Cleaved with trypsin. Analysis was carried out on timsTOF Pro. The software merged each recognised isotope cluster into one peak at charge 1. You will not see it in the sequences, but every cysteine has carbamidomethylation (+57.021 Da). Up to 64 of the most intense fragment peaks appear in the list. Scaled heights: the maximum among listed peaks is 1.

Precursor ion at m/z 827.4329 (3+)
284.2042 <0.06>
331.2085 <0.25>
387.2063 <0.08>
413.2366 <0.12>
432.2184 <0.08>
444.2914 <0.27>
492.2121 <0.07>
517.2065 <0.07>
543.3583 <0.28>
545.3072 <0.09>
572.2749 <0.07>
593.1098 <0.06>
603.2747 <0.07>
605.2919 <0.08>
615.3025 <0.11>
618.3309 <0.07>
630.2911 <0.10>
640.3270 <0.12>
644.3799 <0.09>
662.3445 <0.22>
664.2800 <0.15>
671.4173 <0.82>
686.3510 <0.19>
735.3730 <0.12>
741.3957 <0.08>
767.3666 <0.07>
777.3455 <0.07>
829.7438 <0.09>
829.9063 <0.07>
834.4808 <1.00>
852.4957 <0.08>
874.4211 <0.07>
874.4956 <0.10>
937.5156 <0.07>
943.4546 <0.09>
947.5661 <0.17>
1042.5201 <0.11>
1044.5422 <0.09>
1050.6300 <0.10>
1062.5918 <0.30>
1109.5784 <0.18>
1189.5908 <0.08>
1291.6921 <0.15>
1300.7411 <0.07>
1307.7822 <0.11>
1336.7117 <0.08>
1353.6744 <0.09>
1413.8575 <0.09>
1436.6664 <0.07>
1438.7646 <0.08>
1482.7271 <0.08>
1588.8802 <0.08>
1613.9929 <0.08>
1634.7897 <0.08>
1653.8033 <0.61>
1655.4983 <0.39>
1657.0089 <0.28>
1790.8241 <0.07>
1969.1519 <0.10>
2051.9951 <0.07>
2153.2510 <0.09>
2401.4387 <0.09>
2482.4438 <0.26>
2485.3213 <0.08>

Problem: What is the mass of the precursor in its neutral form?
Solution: Multiplying (m/z − 1.00728) by 3 gives a neutral mass of 2479.277 Da.

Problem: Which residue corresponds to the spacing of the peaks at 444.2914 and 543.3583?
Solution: Gap of 99.0669 observed, consistent with residue mass 99.0684 for valine (V).

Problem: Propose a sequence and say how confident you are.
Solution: GLLELCEQVFGTADLYQVLGVR (0.99)

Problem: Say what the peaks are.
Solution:
| m/z | ion |
|---|---|
| 834.48 | y7+ |
| 671.42 | y6+ |
| 1062.59 | y9+ |
| 543.36 | y5+ |
| 444.29 | y4+ |
| 331.21 | y3+ |
| 686.35 | b6+ |
| 947.57 | y8+ |
| 1291.69 | y12+ |
| 413.24 | b4+ |
| 1042.52 | b9+ |
| 943.45 | b8+ |
| 1189.59 | b10+ |
| 1438.76 | y13+ |
| 517.21 | int(CEQV) |

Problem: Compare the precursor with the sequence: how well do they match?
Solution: The theoretical m/z is 827.4333, which gives an error of -0.5 ppm.

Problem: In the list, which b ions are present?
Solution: b4, b6, b8, b9 and b10.

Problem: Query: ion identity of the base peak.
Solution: m/z 834.4808 is assigned as y7+, that is, the last 7 residues (YQVLGVR), charge 1+.